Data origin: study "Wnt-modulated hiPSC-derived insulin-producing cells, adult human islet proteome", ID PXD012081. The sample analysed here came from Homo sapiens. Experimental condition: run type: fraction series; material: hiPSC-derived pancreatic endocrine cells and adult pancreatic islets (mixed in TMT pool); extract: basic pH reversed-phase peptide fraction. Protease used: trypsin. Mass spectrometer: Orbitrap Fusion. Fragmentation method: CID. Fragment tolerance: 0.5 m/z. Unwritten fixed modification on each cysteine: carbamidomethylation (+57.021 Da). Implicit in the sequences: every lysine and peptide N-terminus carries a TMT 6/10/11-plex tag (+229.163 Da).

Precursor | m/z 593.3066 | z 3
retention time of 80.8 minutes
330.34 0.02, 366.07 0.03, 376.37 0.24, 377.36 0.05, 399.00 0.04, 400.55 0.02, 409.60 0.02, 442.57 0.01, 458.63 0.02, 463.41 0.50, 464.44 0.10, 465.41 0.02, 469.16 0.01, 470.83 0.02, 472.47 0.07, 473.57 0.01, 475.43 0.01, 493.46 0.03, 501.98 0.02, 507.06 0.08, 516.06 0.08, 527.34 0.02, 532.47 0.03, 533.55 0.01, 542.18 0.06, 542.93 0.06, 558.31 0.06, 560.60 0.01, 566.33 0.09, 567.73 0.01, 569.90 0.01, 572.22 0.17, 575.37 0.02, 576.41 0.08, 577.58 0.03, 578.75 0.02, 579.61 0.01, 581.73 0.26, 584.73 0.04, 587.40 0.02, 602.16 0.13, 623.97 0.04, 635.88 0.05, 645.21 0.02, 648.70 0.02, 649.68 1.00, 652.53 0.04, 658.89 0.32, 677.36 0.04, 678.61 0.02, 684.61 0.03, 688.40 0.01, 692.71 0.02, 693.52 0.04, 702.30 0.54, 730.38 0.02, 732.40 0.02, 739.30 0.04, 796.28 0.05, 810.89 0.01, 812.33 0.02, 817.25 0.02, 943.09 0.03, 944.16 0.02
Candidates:
1. QCMM[+15.9949]FSATLSK (confidence 0.65)
2. QCM[+15.9949]MFSATLSK (confidence 0.30)
The peaks do not settle the modification site.
From protein: ATP-dependent RNA helicase DDX39A (DDX39A, O00148)
Position in protein: 222-232
Precursor neutral mass: 1776.898 Da
Peak annotations for the leading candidate:
376.37  y1
463.41  y2
576.41  y3
677.36  y4
796.28  b4
602.16  b8²⁺
702.30  b10²⁺
507.06  b6-H2O²⁺
649.68  b9-H2O²⁺ or b3
377.36  y1 M+1
464.44  y2 M+1
577.58  y3 M+1